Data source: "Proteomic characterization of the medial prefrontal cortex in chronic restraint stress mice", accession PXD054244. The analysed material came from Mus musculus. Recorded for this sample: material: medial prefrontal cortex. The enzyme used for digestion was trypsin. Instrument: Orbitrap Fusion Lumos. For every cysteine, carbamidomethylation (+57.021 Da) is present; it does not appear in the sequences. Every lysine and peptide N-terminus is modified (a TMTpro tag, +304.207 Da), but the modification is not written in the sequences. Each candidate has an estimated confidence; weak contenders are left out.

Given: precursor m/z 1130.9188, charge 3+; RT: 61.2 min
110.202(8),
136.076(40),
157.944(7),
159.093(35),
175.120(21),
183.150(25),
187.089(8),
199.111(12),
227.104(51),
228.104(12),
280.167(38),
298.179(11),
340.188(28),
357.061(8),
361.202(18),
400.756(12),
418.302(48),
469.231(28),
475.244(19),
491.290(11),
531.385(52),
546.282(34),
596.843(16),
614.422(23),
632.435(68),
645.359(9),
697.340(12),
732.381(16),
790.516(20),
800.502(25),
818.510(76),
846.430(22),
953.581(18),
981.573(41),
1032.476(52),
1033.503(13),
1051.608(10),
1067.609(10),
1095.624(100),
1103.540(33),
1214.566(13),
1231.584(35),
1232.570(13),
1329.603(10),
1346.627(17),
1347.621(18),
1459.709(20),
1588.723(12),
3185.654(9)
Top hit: LITWYNPLSAPELELDQAGENSVANWR
ID confidence: 99%
Elemental formula: C147[13C]7H233N37[15N]2O47 | Theoretical neutral mass: 3389.7217 Da | Mass error: +3.8 ppm | Intensity explained: 86% | Backbone bonds with an ion: 19 of 26 | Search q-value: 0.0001 | Protein match: Phosphatidylinositol 4-kinase alpha (Pi4ka, E9Q3L2) | Position in protein: 1506-1532 | Taxon: Mus musculus | Precursor neutral mass: 3389.735 Da | Stretches of unproven order: P7-L13, G19-E20
Peak annotations:
* 136.076 = immonium Y
* 159.093 = immonium W
* 175.120 = y1
* 199.111 = PE-CO internal
* 227.104 = PE internal
* 280.167 = PLS-H2O internal
* 298.179 = PLS internal
* 340.188 = PEL internal
* 361.202 = y2
* 418.302 = b1
* 469.231 = PELE internal
* 475.244 = y3
* 531.385 = b2
* 546.282 = y4
* 614.422 = b3-H2O
* 632.435 = b3
* 645.359 = y5
* 732.381 = y6
* 790.516 = a4
* 800.502 = b4-H2O
* 818.510 = b4
* 846.430 = y7
* 953.581 = a5
* 981.573 = b5
* 1032.476 = y9
* 1095.624 = b6
* 1103.540 = y10
* 1214.566 = y11-NH3
* 1231.584 = y11
* 1329.603 = y12-NH3
* 1346.627 = y12
* 1347.621 = y12 13C
* 1459.709 = y13
* 1588.723 = y14